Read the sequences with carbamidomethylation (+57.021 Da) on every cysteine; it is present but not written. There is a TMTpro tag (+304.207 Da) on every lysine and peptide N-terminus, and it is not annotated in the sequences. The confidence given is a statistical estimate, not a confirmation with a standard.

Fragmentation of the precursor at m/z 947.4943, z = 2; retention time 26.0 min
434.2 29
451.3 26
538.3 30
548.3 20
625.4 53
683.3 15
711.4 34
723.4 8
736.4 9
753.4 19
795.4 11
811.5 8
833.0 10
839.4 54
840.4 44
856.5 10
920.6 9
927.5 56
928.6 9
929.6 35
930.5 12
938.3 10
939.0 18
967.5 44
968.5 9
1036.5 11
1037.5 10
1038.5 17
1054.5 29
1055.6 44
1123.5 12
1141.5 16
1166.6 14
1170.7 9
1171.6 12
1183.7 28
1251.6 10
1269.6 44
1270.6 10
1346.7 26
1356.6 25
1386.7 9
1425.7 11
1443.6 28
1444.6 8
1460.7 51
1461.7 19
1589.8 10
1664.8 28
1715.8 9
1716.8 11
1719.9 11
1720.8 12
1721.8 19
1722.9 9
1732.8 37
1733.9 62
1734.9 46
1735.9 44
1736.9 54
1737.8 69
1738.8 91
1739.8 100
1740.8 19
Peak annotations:
mz,ion
451.3,y1
538.3,y2
625.4,y3
753.4,y4
840.4,y5
927.5,y6
1055.6,y7
1183.7,y8
1346.7,y9
1460.7,y10
434.2,b1
548.3,b2
711.4,b3
839.4,b4
967.5,b5
1054.5,b6
1141.5,b7
1269.6,b8
1356.6,b9
1443.6,b10
736.4,y4-NH3
1038.5,y7-NH3
1166.6,y8-NH3
1036.5,b6-H2O
1123.5,b7-H2O
1251.6,b8-H2O
1425.7,b10-H2O
683.3,a3
811.5,a4
938.3,parent-H2O²⁺
928.6,y6+i
968.5,b5+i
1270.6,b8+i
1444.6,b10+i
1461.7,y10+i
Rank 1: ENYQQSSQSSK (0.99)
Mods: only the fixed ones
Elemental formula: C67[13C]14H130N18[15N]4O29
Calculated monoisotopic mass: 1892.9725 Da
Mass error: +0.8 ppm
Protein: BBSome complex member BBS7 (BBS7, Q8IWZ6)
Protein's organism: Homo sapiens

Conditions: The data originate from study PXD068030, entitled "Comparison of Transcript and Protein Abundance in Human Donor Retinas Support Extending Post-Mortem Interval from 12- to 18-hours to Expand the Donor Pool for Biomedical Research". The sample was prepared from Homo sapiens. Recorded for this sample: material: retina (macular punch inferior to fovea); mixed in multiplex: post-mortem interval 12 h and 18 h, 7 donors; fraction: high pH fraction 21% acetonitrile. Proteolytic enzyme: trypsin. The mass spectrometer used was Orbitrap Eclipse, with CID as the fragmentation method. Low-resolution MS/MS; allow 0.5 m/z on fragment masses.